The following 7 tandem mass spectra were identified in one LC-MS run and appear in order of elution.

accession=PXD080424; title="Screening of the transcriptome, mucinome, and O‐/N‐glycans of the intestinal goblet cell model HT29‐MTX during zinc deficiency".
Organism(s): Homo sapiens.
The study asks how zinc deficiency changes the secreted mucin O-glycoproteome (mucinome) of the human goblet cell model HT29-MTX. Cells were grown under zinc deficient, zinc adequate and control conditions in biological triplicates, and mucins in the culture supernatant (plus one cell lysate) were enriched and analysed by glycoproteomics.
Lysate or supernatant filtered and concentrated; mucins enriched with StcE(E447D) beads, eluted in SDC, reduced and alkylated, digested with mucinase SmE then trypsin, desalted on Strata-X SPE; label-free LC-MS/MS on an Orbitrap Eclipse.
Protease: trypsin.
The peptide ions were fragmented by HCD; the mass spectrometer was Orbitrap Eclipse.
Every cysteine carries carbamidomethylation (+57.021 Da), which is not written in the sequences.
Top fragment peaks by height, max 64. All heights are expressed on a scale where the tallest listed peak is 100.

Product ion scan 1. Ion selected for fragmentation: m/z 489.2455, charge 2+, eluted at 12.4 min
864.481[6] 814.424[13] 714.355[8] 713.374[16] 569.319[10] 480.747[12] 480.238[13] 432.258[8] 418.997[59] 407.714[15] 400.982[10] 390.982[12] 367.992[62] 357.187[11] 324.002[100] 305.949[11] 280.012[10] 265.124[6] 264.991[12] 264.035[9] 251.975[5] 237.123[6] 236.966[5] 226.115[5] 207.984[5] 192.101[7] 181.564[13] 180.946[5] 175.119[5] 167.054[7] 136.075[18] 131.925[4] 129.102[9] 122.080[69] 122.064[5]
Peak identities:
  175.119 y(1)
  432.258 y(3)
  569.319 y(4)
  713.374 y(6)
  357.187 y(6)²⁺
  814.424 y(7)
  407.714 y(7)²⁺
  265.124 b(2)
  237.123 a(2)
  480.238 parent-H2O²⁺
  136.075 imm. Y
Call: YTGSHKER, probability 99%

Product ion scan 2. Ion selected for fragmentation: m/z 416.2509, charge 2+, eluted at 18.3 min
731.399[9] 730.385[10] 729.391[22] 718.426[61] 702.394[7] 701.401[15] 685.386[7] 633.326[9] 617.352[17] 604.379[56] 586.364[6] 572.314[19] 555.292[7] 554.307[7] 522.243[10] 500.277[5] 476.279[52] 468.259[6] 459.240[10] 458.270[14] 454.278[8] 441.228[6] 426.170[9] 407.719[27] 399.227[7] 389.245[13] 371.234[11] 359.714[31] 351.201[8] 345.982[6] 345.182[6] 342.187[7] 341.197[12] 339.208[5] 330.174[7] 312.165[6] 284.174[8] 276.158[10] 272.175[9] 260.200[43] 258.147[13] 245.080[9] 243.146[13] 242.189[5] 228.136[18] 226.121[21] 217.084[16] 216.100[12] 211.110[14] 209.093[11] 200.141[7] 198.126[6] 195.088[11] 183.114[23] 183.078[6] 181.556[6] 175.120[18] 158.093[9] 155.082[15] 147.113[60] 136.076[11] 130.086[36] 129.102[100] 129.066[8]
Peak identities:
  147.113 y(1)
  260.200 y(2)
  389.245 y(3)
  476.279 y(4)
  604.379 y(5)
  718.426 y(6)
  359.714 y(6)²⁺
  228.136 b(2)
  572.314 b(5)
  685.386 b(6)
  129.102 y(1)-H2O
  130.086 y(1)-NH3
  242.189 y(2)-H2O
  371.234 y(3)-H2O
  458.270 y(4)-H2O
  459.240 y(4)-NH3
  586.364 y(5)-H2O
  701.401 y(6)-NH3
  351.201 y(6)-NH3²⁺
  211.110 b(2)-NH3
  339.208 b(3)-NH3
  554.307 b(5)-H2O
  555.292 b(5)-NH3
  200.141 a(2)
  345.182 int KSE
Call: LNKSELK, probability 90%

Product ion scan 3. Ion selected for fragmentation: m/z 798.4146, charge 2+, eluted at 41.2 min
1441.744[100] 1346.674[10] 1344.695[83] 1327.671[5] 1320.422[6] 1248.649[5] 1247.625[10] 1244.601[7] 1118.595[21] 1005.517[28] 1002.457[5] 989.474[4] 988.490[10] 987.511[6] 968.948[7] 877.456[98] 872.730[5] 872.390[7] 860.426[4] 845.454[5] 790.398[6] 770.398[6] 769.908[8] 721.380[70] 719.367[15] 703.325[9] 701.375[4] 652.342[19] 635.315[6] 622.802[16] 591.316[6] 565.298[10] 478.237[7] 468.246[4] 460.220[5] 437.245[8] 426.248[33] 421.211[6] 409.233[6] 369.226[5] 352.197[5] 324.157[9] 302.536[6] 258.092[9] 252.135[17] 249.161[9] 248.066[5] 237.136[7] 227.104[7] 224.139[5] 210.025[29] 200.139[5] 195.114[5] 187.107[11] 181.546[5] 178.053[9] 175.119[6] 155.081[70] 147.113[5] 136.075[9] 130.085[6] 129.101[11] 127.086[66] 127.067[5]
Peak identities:
  175.119 y(1)
  369.226 y(3)
  426.248 y(4)
  652.342 y(6)
  877.456 y(8)
  1005.517 y(9)
  1118.595 y(10)
  1247.625 y(11)
  1344.695 y(12)
  1441.744 y(13)
  721.380 y(13)²⁺
  769.908 y(14)²⁺
  155.081 b(2)
  252.135 b(3)
  478.237 b(5)
  591.316 b(6)
  719.367 b(7)
  352.197 y(3)-NH3
  635.315 y(6)-NH3
  860.426 y(8)-NH3
  987.511 y(9)-H2O
  988.490 y(9)-NH3
  1327.671 y(12)-NH3
  460.220 b(5)-H2O
  127.086 a(2)
  224.139 a(3)
  195.114 int PP
  227.104 int PE
  324.157 int PPE
  421.211 int PPPE
  468.246 int PELQ
  565.298 int PPELQ
Call: GPPPELQPQPEGPPR, probability 99%

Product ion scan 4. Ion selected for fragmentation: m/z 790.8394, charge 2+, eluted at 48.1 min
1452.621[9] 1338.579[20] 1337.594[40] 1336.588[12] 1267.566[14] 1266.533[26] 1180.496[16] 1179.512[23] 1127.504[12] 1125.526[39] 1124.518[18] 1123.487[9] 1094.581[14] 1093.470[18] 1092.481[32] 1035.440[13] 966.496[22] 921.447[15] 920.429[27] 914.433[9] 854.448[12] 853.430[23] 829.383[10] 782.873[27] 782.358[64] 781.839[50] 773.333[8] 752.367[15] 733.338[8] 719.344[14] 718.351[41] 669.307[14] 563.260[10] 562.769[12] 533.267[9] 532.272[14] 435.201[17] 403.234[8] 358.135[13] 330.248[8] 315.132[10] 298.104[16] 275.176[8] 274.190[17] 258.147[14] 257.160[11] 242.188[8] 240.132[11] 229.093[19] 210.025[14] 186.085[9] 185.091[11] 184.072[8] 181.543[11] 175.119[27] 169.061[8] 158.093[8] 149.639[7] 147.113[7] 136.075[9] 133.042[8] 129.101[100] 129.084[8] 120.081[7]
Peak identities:
  175.119 y(1)
  274.190 y(2)
  403.234 y(3)
  532.272 y(4)
  718.351 y(5)
  920.429 y(7)
  1035.440 y(8)
  1092.481 y(9)
  1179.512 y(10)
  1266.533 y(11)
  1452.621 y(13)
  186.085 b(2)
  315.132 b(3)
  257.160 y(2)-NH3
  169.061 b(2)-NH3
  298.104 b(3)-NH3
  158.093 a(2)
  781.839 parent-H2O²⁺
Call: QGESSGDMAWEEVR, probability 99%

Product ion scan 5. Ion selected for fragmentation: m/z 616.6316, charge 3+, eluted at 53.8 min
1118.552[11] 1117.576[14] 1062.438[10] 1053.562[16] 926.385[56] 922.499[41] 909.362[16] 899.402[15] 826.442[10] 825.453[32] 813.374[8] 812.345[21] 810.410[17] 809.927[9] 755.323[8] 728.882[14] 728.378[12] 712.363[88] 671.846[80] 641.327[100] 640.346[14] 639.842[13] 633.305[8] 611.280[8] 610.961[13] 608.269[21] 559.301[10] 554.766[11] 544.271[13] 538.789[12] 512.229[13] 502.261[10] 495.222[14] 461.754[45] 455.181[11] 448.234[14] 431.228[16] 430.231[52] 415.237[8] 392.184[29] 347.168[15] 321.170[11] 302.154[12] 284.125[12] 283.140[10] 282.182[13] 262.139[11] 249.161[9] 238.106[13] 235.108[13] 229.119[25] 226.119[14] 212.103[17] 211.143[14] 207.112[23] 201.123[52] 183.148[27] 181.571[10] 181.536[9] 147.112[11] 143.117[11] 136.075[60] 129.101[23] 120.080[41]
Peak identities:
  147.112 y(1)
  262.139 y(2)
  430.231 y(4)
  544.271 y(5)
  641.327 y(6)
  321.170 y(6)²⁺
  712.363 y(7)
  825.453 y(8)
  922.499 y(9)
  461.754 y(9)²⁺
  755.323 b(6)
  812.345 b(7)
  926.385 b(8)
  512.229 b(9)²⁺
  129.101 y(1)-H2O
  909.362 b(8)-NH3
  455.181 b(8)-NH3²⁺
  610.961 parent-NH3³⁺
  183.148 int PL-CO
  211.143 int PL
  212.103 int NP
  282.182 int PLA
  283.140 int APN
  284.125 int PAD
  495.222 int PNPAD
  120.080 imm. F
Call: CKDGFFGNPLAPNPADK, probability 99%

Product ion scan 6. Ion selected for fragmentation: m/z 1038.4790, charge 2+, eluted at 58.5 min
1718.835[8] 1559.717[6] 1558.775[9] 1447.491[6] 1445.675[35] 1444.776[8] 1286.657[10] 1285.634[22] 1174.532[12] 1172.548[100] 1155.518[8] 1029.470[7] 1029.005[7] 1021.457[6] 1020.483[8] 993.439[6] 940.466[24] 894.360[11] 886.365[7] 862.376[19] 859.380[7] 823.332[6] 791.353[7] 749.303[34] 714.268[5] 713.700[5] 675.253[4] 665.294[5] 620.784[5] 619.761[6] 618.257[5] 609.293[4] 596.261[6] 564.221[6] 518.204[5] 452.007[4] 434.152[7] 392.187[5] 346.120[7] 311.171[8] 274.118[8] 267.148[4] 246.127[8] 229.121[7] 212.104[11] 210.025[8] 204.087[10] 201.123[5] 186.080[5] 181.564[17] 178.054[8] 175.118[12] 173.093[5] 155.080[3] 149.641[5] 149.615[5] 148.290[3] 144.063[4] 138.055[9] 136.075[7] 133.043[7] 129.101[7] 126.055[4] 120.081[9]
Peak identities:
  175.118 y(1)
  564.221 y(4)
  749.303 y(6)
  862.376 y(7)
  1172.548 y(10)
  1285.634 y(11)
  1445.675 y(12)
  173.093 b(2)
  518.204 b(5)
  675.253 y(5)-NH3
  1155.518 y(10)-NH3
  155.080 b(2)-H2O
  212.104 b(3)-H2O
  1029.470 parent-H2O²⁺
  311.171 int PNV
  346.120 int GQC
  434.152 int CLC
  133.043 imm. C(cam)
Call: ATGQCLCLPNVIGQNCDR, probability 99%

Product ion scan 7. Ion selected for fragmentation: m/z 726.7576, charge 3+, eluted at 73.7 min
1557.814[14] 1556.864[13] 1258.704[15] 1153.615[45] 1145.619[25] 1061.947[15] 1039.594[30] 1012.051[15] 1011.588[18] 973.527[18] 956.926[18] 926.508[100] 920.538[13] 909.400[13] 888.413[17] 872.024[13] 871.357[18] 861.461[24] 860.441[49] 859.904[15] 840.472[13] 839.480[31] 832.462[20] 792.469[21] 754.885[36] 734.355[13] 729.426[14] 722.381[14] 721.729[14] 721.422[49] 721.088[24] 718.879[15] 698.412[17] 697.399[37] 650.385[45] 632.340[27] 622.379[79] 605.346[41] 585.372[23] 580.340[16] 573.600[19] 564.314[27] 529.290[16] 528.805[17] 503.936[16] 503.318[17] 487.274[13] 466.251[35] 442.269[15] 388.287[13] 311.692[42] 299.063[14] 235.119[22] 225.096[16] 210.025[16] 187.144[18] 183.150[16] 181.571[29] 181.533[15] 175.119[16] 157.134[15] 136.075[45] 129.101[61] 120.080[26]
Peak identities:
  175.119 y(1)
  622.379 y(5)
  311.692 y(5)²⁺
  792.469 y(7)
  920.538 y(8)
  1011.588 y(18)²⁺
  697.399 b(6)
  487.274 b(8)²⁺
  1145.619 b(10)
  1258.704 b(11)
  1556.864 b(14)
  605.346 y(5)-NH3
  528.805 b(9)-H2O²⁺
  529.290 b(9)-NH3²⁺
  564.314 b(10)-H2O²⁺
  721.088 parent-NH3³⁺
  136.075 imm. Y
  721.422 parent-NH3³⁺ isotope
Call: RLALENYITALQAVPPRPR, probability 90%